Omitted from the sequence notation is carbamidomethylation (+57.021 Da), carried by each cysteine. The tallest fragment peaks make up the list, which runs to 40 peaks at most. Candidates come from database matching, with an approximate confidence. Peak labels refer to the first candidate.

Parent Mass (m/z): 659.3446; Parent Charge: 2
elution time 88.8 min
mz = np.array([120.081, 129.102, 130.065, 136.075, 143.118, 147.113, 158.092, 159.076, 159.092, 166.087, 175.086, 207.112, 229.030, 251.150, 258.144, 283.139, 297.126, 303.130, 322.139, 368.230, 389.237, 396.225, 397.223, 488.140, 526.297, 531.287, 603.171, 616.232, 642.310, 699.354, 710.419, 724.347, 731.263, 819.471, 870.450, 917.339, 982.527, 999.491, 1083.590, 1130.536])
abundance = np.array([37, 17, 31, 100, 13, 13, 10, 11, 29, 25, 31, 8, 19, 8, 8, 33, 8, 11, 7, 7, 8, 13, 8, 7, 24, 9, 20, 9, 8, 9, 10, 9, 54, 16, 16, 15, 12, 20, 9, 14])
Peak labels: 819.471 = y7; 982.527 = y8; 1083.590 = y9; 158.092 = y1-NH3; 207.112 = a2; 120.081 = immonium F; 136.075 = immonium Y
Call: YATYFDVAVLR 90%
Elemental formula: C63H92N14O17; Theoretical neutral mass: 1316.6765 Da; Precursor error: -1.4 ppm; Bond coverage: 3 of 10; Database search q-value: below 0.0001; From protein: Protein unc-80 homolog (UNC80, Q8N2C7); Observed mass: 1316.675 Da
Likely also present: KPDCDDWESGLNAM[Oxidation]ECALHLEK (4+), giving 147.113 = y1; 389.237 = y3; 526.297 = y4; 710.419 = y6; 731.263 = b6; 870.450 = y7; 999.491 = y8

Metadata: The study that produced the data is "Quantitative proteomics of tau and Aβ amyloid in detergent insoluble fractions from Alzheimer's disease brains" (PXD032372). Taxonomy: Homo sapiens. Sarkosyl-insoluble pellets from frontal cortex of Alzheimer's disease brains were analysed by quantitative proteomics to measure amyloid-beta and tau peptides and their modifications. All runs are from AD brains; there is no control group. Sample conditions: material: frontal cortex; clinical group: Alzheimer's disease. Enzymatic digestion was performed using trypsin. Which instrument and fragmentation? Orbitrap Eclipse and HCD.